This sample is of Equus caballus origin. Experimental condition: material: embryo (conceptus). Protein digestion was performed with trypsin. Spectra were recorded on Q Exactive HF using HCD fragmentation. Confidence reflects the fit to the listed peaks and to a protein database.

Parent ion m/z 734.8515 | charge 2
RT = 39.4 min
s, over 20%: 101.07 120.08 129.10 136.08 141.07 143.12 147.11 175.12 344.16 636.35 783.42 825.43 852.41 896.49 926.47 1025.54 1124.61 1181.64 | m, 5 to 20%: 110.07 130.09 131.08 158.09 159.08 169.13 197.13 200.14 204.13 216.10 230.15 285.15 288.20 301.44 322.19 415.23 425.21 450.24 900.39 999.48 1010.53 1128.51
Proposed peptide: (+57.02)-SPVEFLENAYDK
Confidence: 30%
Observed mass: 1467.688 Da
Fragment ions: 120.08 immonium F, 129.10 y1-H2O, 130.09 y1-NH3, 136.08 immonium Y, 147.11 y1, 425.21 y3, 852.41 y7, 999.48 y8